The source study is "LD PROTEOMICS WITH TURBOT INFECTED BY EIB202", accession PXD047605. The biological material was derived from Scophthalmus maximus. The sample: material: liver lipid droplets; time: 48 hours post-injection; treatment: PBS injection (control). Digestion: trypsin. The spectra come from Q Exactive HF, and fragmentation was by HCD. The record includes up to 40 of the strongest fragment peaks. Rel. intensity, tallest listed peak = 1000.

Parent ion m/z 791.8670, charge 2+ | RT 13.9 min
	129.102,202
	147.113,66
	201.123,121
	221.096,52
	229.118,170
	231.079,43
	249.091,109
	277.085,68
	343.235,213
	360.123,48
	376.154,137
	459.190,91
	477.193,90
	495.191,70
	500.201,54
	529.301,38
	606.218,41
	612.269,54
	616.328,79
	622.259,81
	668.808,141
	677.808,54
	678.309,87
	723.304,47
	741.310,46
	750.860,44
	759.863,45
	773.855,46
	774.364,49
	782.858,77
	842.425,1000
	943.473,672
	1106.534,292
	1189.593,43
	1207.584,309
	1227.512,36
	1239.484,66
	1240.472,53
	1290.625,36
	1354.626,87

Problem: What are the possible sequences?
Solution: VEM(ox)TYTPESGEPVK (99%)

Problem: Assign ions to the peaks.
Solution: 129.102 y1-H2O, 147.113 y1, 201.123 a2, 221.096 int M(ox)T-CO, 229.118 b2, 231.079 int M(ox)T-H2O, 249.091 int M(ox)T, 277.085 int EM(ox), 343.235 y3, 376.154 b3, 459.190 b4-H2O, 500.201 int PESGE, 529.301 y5, 616.328 y6, 622.259 b5-H2O, 668.808 y12-H2O++, 677.808 y12++, 678.309 y12++ isotope, 723.304 b6-H2O, 741.310 b6, 774.364 b7-CH4SO, 782.858 parent-H2O++, 842.425 y8, 943.473 y9, 1106.534 y10, 1207.584 y11, 1290.625 y12-CH4SO, 1354.626 y12

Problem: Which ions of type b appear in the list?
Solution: b2, b3 and b6.

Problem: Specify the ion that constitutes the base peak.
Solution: mz=842.425; ion=y8; description=the last 8 residues (PESGEPVK), charge 1+